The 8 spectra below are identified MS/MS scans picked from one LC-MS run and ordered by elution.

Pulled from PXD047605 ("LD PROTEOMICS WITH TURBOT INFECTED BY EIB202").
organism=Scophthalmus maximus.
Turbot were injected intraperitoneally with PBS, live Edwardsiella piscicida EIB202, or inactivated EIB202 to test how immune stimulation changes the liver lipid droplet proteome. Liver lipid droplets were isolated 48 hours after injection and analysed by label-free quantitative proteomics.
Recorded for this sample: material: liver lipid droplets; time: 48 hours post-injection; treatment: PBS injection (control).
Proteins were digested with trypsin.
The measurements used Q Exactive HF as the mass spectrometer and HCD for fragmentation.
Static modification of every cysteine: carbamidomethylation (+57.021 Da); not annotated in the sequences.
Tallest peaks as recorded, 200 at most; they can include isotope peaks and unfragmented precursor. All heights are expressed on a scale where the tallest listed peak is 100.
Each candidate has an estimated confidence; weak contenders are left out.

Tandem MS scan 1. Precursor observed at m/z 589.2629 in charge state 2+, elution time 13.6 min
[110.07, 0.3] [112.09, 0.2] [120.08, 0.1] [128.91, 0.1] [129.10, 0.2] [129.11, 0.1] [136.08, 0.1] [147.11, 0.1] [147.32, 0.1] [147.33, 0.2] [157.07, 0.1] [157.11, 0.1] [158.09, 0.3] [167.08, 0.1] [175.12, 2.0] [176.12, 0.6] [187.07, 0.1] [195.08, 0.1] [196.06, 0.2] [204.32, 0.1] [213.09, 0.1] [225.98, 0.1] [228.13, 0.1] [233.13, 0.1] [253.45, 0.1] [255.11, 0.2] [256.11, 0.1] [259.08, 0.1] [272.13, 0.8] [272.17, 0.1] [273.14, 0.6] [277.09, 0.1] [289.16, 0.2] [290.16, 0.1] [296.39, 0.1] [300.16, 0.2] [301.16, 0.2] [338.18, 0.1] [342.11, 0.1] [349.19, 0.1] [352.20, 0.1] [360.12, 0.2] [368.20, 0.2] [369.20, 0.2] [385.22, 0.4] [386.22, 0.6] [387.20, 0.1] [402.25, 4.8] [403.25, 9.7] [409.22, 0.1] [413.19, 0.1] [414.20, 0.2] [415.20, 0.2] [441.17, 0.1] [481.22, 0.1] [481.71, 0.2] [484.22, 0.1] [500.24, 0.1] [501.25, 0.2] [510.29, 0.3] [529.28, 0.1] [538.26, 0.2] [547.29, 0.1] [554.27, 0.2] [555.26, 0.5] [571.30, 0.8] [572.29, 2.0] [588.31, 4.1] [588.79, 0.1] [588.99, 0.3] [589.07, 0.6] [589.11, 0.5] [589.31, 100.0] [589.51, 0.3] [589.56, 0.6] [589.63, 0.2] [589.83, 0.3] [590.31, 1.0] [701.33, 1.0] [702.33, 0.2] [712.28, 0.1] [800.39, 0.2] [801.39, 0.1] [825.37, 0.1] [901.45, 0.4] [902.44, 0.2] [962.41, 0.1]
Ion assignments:
y1: 175.12
y5: 701.33
y1+i: 176.12
y7: 901.45
y1-NH3: 158.09
immonium R-NH3: 112.09
y5+i: 702.33
y6: 800.39
b3-H2O: 360.12
y4: 538.26
b2-H2O: 259.08
y3: 409.22
y6+i: 801.39
b2: 277.09
y1-H2O: 157.11
immonium R: 129.11
b2-CH4SO: 213.09
immonium Y: 136.08
y2: 338.18
ID: EM[Oxidation]TVYEAYR
Estimated confidence: almost certain, 99%
Alternative assignments: none
Modifications: oxidation on M2
Precursor error: -0.7 ppm
Bonds covered: 7 of 8

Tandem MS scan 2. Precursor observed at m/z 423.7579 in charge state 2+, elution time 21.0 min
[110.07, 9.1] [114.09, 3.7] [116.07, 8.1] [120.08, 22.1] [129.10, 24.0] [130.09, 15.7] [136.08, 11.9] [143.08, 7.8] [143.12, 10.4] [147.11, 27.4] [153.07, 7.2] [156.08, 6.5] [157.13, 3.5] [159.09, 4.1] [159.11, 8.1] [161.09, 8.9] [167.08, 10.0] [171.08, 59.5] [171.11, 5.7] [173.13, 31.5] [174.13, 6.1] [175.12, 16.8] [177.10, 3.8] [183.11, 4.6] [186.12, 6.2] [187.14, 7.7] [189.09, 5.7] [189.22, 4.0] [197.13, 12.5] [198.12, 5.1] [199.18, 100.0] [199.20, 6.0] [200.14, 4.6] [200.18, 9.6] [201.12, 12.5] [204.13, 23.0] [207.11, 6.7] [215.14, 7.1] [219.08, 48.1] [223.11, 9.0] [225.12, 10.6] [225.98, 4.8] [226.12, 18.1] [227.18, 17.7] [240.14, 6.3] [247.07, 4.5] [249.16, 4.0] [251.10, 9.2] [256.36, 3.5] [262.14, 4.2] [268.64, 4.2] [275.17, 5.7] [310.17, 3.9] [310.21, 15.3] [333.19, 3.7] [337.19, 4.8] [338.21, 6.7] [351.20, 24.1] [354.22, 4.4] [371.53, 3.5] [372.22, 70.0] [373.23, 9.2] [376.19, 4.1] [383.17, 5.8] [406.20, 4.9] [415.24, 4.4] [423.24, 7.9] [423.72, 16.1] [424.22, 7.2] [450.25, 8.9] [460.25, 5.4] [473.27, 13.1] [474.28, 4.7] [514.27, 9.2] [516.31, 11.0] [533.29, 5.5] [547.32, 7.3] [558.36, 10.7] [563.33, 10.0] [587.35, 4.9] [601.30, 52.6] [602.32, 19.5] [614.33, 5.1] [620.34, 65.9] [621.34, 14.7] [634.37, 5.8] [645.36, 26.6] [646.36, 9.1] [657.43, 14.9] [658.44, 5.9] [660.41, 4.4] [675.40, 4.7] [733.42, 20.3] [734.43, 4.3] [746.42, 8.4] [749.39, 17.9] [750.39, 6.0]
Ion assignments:
a2: 199.18
y3: 372.22
y5: 620.34
y1: 147.11
y1-H2O: 129.10
immonium F: 120.08
y6: 733.42
b2: 227.18
y1-NH3: 130.09
y5+i: 621.34
y4: 473.27
a2+i: 200.18
y3+i: 373.23
y2: 275.17
y4+i: 474.28
y3-H2O: 354.22
prec-NH3(2+): 415.24
y6+i: 734.43
ID: IIFTPQK
Estimated confidence: almost certain, 99%
Alternative assignments: none
Modifications: none
Precursor error: +0.2 ppm
Bonds covered: 6 of 6

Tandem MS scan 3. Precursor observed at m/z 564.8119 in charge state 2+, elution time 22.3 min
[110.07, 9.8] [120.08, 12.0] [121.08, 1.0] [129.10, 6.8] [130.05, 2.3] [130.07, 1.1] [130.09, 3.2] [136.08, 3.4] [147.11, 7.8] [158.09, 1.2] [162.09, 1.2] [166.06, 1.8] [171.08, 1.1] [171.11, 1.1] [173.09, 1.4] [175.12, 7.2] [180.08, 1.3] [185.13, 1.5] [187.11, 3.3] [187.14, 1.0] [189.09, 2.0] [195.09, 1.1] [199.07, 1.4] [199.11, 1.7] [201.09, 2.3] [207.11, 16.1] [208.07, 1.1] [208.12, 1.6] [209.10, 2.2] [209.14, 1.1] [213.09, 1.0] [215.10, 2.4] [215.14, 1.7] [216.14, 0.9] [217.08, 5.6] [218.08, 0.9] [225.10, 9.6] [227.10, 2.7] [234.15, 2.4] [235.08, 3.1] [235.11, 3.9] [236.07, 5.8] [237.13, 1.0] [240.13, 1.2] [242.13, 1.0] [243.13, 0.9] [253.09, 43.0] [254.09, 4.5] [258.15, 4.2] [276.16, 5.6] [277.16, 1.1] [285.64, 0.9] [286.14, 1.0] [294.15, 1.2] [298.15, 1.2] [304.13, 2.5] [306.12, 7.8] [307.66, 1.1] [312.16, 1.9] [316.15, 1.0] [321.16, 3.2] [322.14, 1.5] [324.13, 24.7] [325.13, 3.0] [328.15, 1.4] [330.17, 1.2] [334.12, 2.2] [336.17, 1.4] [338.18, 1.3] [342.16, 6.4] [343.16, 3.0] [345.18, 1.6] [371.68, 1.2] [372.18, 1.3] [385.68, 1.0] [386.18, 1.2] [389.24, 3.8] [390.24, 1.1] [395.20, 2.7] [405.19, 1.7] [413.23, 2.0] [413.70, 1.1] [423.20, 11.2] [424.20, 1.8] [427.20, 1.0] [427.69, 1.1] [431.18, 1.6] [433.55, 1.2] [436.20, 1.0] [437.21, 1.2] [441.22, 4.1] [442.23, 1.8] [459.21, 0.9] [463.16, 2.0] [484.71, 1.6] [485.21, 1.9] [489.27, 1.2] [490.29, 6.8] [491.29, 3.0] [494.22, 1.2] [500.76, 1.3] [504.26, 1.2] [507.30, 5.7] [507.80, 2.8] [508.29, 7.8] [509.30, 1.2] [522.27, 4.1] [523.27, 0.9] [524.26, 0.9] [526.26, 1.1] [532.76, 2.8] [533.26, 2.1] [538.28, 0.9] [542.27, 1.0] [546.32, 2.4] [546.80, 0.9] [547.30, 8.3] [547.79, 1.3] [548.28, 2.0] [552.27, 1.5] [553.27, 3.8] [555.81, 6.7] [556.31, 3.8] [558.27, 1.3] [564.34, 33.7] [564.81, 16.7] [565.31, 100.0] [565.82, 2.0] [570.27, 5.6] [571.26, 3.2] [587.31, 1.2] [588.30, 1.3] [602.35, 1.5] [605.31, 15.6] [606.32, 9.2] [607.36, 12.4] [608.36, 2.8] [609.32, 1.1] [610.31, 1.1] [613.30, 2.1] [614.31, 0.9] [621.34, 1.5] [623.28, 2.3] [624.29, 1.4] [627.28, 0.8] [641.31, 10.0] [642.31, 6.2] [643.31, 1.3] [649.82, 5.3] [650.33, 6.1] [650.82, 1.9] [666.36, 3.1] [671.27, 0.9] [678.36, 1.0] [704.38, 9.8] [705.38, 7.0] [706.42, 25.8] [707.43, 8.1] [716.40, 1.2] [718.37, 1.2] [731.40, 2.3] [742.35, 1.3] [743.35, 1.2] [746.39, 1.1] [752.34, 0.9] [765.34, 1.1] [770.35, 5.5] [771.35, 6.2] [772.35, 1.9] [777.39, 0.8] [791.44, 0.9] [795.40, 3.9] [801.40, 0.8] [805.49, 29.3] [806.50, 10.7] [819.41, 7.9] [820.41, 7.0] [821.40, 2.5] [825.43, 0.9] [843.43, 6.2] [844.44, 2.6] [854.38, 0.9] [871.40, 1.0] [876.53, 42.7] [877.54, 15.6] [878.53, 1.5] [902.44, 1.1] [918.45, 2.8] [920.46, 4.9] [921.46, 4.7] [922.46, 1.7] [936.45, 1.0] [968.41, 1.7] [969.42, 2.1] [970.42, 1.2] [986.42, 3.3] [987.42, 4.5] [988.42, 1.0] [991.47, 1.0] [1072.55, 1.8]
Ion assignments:
b2: 253.09
y8: 876.53
y7: 805.49
y6: 706.42
b3: 324.13
prec(2+): 564.81
y8+i: 877.54
y5: 607.36
b4: 423.20
y7+i: 806.50
immonium H: 110.07
a2: 225.10
y6+i: 707.43
b3-H2O: 306.12
y4: 508.29
y1: 175.12
prec-H2O(2+): 555.81
y9(2+): 507.30
b2+i: 254.09
b5: 522.27
prec-H2O(2+)+i: 556.31
immonium Y: 136.08
y2-NH3: 321.16
b2-H2O: 235.08
b3+i: 325.13
y9(2+)+i: 507.80
y5+i: 608.36
a4: 395.20
internal HA: 209.10
b4+i: 424.20
b4-H2O: 405.19
b6: 621.34
y2: 338.18
b5-H2O: 504.26
y1-NH3: 158.09
y4+i: 509.30
internal IY: 277.16
internal AV: 171.11
b7: 678.36
b8: 791.44
b5+i: 523.27
ID: DHAVVVGIYR
Estimated confidence: almost certain, 99%
Alternative assignments: none
Modifications: none
Precursor error: +0.4 ppm
Bonds covered: 9 of 9
Apparently also in the isolation window: FGHVEAETDVDTLEK, charge 3, m/z 563.94; its peaks: y1 147.11, y2 276.16, b3 342.16, y3 389.24, b4 441.22, y4 490.29, b5 570.27, y5 605.31, b6 641.31, y6 704.38, b7 770.35, y7 819.41, b8 871.40, y8 920.46, b9 986.42

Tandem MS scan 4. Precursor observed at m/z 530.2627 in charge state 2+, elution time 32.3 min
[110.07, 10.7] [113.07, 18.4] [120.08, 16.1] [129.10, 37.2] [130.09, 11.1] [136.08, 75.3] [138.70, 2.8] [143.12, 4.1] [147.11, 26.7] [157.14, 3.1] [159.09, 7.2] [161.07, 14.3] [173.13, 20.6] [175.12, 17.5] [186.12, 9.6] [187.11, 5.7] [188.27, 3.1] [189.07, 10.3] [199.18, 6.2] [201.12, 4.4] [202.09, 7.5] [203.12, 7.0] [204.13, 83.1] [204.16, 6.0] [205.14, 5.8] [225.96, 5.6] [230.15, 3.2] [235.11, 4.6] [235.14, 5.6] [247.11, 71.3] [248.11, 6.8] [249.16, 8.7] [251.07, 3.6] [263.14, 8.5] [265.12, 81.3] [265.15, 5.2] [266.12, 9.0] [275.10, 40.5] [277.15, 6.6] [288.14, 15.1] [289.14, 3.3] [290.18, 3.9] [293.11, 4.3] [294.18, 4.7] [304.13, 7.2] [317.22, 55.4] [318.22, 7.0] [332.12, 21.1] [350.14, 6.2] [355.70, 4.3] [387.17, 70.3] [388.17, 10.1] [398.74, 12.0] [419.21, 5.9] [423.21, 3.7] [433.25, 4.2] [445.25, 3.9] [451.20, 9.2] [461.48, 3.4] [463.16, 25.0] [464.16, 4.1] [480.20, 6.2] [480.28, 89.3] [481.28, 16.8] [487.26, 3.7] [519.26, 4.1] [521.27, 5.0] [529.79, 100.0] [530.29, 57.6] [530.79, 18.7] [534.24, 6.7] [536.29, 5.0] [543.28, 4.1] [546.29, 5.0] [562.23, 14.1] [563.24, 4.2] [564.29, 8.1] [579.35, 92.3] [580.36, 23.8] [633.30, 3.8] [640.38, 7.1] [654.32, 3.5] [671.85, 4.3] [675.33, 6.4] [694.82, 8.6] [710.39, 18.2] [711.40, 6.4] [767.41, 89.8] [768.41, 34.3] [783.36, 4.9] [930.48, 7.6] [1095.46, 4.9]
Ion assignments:
y5: 579.35
y7: 767.41
y4: 480.28
y2: 204.13
a2: 265.12
immonium Y: 136.08
y3: 317.22
b2-H2O: 275.10
y1-H2O: 129.10
y7+i: 768.41
y1: 147.11
b4-H2O: 463.16
y5+i: 580.36
b3-H2O: 332.12
y6: 710.39
y4+i: 481.28
internal GMV: 288.14
internal GM-CO: 161.07
b5-H2O: 562.23
y1-NH3: 130.09
internal GM: 189.07
y2-H2O: 186.12
internal YGMV: 451.20
a2+i: 266.12
internal YL-CO: 249.16
internal VY: 263.14
y8: 930.48
y3+i: 318.22
internal YL: 277.15
b3: 350.14
y2+i: 205.14
y2-NH3: 187.11
internal VY-CO: 235.14
b2: 293.11
y6(2+): 355.70
b5-H2O+i: 563.24
y5(2+): 290.18
internal GMV+i: 289.14
ID: EYGMVYLGK
Estimated confidence: almost certain, 99%
Alternative assignments: none
Modifications: none
Precursor error: +0.2 ppm
Bonds covered: 8 of 8

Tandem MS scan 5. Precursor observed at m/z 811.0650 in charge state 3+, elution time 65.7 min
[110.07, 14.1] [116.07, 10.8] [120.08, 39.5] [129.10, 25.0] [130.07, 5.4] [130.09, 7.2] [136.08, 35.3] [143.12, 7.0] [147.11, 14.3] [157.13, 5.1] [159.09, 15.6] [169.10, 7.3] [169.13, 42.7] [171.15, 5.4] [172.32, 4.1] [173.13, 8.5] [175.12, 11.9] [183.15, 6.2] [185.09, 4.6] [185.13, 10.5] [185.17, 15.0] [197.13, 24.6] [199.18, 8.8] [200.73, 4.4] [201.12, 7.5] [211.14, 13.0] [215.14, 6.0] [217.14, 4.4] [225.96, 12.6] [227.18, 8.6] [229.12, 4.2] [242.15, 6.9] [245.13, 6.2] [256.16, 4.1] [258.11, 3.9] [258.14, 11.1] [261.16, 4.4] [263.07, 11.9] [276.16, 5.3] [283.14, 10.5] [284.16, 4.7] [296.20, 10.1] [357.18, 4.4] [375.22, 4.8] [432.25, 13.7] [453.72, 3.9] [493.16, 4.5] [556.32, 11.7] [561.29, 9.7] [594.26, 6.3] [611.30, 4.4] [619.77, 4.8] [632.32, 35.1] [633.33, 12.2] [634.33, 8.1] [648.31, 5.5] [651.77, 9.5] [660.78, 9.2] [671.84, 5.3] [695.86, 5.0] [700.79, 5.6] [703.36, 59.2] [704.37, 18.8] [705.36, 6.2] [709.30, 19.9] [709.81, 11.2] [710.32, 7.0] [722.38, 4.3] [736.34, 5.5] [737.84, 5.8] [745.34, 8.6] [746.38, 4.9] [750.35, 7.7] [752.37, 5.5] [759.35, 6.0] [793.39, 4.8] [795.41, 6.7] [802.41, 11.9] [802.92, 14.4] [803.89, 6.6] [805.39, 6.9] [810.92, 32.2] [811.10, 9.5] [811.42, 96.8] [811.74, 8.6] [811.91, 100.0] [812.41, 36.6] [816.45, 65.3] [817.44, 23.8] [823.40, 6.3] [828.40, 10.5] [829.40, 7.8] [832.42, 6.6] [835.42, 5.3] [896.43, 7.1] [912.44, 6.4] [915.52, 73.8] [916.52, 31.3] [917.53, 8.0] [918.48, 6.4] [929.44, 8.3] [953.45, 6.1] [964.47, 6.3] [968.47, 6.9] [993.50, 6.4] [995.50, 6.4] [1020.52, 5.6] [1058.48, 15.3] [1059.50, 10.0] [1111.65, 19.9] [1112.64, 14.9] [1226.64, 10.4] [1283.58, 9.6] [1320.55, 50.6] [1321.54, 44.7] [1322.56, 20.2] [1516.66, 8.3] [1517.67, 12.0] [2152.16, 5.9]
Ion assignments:
y9: 915.52
y8: 816.45
y7: 703.36
b11: 1320.55
internal PV-CO: 169.13
immonium F: 120.08
immonium Y: 136.08
y6: 632.32
y9+i: 916.52
y1-H2O: 129.10
internal PV: 197.13
y11: 1111.65
y7+i: 704.37
b9: 1058.48
y15(2+)+i: 802.92
y1: 147.11
y4: 432.25
b2: 211.14
y6+i: 633.33
b13+i: 1517.67
y15(2+): 802.41
internal M[Oxidation]D: 263.07
y11(2+): 556.32
y2-H2O: 258.14
internal IA: 185.13
b7: 828.40
y12: 1226.64
internal PVV: 296.20
b9+i: 1059.50
y5: 561.29
b13: 1516.66
b8: 929.44
y6+2i: 634.33
y9+2i: 917.53
b7+i: 829.40
internal VE-CO: 201.12
y1-NH3: 130.09
prec-NH3(3+): 805.39
internal PF: 245.13
a2: 183.15
y2: 276.16
internal IA-CO: 157.13
y3: 375.22
y15-H2O(2+): 793.39
internal TEM[Oxidation]D: 493.16
internal AEGV: 357.18
internal PF-CO: 217.14
internal VE: 229.12
internal IAA: 256.16
internal AEG: 258.11
ID: IPFYGSYTEM[Oxidation]DPVVIAAEGVEK
Estimated confidence: almost certain, 99%
Alternative assignments: none
Modifications: oxidation on M10
Precursor error: +2.7 ppm
Bonds covered: 15 of 21

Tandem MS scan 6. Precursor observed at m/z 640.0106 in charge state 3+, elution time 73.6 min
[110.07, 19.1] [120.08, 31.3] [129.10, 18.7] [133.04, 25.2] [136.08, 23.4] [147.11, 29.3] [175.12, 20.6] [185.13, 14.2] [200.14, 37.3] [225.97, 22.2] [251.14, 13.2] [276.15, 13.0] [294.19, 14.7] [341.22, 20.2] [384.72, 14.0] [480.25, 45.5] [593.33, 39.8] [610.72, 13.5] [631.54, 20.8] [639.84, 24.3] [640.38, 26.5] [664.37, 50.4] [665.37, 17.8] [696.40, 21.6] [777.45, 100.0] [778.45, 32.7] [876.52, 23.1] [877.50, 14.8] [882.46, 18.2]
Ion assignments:
y7: 777.45
y6: 664.37
y4: 480.25
y5: 593.33
y7+i: 778.45
immonium F: 120.08
y1: 147.11
immonium C(cam): 133.04
y8: 876.52
b7: 696.40
b3: 341.22
y1-H2O: 129.10
b9: 882.46
y6+i: 665.37
internal LA: 185.13
y2: 276.15
ID: QLVQGGLADCVLALGFEK
Estimated confidence: almost certain, 99%
Alternative assignments: none
Modifications: only the fixed ones
Precursor error: +3.6 ppm
Bonds covered: 10 of 17

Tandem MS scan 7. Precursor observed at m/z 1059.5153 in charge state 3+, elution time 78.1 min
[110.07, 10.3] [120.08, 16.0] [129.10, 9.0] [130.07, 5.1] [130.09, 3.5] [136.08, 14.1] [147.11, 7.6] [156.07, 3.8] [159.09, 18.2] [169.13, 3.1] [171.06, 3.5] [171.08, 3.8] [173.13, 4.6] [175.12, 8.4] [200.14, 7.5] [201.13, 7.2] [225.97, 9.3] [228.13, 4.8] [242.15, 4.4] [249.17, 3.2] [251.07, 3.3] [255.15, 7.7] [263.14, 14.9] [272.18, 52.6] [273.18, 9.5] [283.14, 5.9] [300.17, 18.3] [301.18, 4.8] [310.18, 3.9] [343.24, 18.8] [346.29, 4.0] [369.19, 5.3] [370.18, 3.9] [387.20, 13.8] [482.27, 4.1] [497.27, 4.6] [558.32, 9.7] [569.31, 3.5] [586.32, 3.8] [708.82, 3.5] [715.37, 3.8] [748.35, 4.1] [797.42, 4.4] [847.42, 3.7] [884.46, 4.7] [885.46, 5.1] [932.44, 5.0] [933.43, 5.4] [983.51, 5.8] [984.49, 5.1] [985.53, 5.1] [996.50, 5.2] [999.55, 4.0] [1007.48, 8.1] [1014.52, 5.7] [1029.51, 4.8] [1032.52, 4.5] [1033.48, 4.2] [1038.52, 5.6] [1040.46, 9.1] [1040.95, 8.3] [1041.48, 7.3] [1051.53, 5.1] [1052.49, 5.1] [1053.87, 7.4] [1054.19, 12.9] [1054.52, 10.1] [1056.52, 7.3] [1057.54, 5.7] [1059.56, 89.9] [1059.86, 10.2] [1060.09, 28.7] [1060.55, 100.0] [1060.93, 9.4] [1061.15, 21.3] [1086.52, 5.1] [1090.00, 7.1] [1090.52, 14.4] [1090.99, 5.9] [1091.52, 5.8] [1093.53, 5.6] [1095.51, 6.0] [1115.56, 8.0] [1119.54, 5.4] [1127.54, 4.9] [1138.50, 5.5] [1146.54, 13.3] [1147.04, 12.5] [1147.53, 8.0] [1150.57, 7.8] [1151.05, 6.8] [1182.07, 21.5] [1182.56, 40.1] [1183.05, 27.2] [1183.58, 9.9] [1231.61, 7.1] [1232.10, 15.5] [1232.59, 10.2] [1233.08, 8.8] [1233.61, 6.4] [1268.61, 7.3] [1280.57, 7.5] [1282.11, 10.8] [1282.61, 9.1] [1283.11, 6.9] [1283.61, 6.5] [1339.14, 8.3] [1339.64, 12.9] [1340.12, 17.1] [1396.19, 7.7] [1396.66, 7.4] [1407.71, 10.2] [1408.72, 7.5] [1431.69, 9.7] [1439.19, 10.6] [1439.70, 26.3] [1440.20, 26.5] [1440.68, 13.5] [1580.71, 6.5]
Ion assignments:
a2: 272.18
y26(2+)+2i: 1440.20
y26(2+)+i: 1439.70
y21(2+): 1182.07
y3: 343.24
b2: 300.17
immonium W: 159.09
immonium Y: 136.08
b3: 387.20
y20(2+): 1146.54
y24(2+)+i: 1339.64
y20(2+)+i: 1147.04
y23(2+): 1282.11
y26(2+): 1439.19
immonium H: 110.07
y5: 558.32
a2+i: 273.18
y18(2+): 1040.46
y23(2+)+i: 1282.61
y1-H2O: 129.10
y24(2+): 1339.14
b20-H2O(2+): 1150.57
y1: 147.11
y19(2+): 1090.00
y22(2+): 1231.61
y23(2+)+2i: 1283.11
b20-NH3(2+): 1151.05
y23(2+)+3i: 1283.61
b3-H2O: 369.19
y16(2+): 932.44
b2+i: 301.18
b7-NH3: 797.42
b4-H2O: 482.27
b6: 715.37
y1-NH3: 130.09
y12(2+): 708.82
ID: WISLNTVALVTDNAVYHWSM[Oxidation]EGDSQPVK
Estimated confidence: almost certain, 99%
Alternative assignments: none
Modifications: oxidation on M20
Precursor error: -1.4 ppm
Bonds covered: 14 of 27

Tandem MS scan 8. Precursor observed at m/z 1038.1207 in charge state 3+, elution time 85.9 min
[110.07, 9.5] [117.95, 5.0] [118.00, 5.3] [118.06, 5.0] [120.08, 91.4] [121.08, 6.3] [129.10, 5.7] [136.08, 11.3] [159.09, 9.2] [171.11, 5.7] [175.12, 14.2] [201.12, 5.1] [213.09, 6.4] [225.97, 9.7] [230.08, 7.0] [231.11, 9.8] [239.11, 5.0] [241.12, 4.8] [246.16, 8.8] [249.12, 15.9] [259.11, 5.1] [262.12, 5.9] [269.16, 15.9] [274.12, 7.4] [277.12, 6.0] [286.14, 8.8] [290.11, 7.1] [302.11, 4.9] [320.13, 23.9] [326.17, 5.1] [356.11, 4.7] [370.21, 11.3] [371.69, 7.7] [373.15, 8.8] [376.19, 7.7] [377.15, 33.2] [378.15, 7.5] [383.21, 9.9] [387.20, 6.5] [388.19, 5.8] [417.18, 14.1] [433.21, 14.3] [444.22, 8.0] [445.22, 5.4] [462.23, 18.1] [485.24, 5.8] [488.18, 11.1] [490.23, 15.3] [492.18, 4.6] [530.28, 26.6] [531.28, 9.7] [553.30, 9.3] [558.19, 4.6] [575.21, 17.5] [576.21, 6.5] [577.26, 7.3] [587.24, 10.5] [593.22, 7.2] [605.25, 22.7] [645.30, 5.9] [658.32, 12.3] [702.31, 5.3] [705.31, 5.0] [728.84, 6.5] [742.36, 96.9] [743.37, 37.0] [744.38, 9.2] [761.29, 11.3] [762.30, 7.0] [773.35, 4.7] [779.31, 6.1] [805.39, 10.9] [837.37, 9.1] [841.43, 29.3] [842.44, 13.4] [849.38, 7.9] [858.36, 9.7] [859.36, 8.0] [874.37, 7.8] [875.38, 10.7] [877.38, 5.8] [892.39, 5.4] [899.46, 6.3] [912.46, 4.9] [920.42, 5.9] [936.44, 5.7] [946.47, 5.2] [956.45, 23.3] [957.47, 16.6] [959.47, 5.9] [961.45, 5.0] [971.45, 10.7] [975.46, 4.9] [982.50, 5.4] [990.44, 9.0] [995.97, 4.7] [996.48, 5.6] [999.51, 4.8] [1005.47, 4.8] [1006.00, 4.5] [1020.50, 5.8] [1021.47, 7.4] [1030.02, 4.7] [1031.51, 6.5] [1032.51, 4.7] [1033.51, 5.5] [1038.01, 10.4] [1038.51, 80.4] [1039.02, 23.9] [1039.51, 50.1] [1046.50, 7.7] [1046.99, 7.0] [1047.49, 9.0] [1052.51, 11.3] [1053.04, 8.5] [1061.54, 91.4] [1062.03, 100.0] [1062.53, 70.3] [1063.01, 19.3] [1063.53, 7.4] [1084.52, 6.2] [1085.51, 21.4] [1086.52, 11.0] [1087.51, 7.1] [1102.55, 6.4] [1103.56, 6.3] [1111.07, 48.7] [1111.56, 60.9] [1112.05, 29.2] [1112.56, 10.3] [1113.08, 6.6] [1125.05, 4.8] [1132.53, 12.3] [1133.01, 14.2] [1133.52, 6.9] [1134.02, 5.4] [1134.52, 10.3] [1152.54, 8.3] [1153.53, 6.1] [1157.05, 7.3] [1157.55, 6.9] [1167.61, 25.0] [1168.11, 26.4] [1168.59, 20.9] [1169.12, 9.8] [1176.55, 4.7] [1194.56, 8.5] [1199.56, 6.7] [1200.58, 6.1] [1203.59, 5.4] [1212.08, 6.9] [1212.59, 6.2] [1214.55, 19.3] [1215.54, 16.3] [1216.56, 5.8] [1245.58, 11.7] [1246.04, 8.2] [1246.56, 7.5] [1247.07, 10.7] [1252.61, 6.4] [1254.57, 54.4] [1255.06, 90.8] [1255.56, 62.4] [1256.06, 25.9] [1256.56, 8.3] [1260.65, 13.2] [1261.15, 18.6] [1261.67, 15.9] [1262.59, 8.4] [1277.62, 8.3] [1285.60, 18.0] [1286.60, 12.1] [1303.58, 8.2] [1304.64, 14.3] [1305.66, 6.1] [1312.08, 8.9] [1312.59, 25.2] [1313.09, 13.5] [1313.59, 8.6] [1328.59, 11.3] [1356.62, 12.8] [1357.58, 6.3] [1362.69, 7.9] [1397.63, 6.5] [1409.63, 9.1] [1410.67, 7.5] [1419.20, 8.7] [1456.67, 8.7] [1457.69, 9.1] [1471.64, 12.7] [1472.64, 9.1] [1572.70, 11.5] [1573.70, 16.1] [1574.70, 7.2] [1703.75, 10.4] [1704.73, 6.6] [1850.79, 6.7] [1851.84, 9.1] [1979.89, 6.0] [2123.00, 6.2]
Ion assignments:
y6: 742.36
immonium F: 120.08
y23(2+): 1254.57
y6+i: 743.37
b4: 377.15
y7: 841.43
y4: 530.28
y24(2+)+i: 1312.59
b3: 320.13
y8: 956.45
b6: 605.25
y9: 1085.51
y10: 1214.55
a5: 462.23
y11: 1285.60
y14+i: 1573.70
b5: 490.23
internal FGLD: 433.21
y1: 175.12
internal DPFG: 417.18
y24(2+)+2i: 1313.09
y7+i: 842.44
y12: 1356.62
y13: 1471.64
y11+i: 1286.60
y23-H2O(2+): 1245.58
y14: 1572.70
y9+i: 1086.52
b6-H2O: 587.24
y15: 1703.75
b11: 1134.52
y3: 383.21
y4+i: 531.28
immonium H: 110.07
y6+2i: 744.38
y13+i: 1472.64
b14: 1409.63
y24(2+): 1312.08
y2: 246.16
internal GLD: 286.14
y24(2+)+3i: 1313.59
b13: 1262.59
y23-NH3(2+): 1246.04
y24-NH3(2+): 1303.58
b8: 849.38
y6(2+): 371.69
b4+i: 378.15
y14+2i: 1574.70
y16: 1850.79
internal DP: 213.09
immonium F+i: 121.08
internal GFG: 262.12
internal GL: 171.11
b7: 702.31
internal LDP: 326.17
b3-H2O: 302.11
ID: DGFGLDPFGDLGAFMTDAAEEDVPDFHAR
Estimated confidence: highly likely, 90%
Alternative assignments: none
Modifications: none
Precursor error: -4.9 ppm
Bonds covered: 22 of 28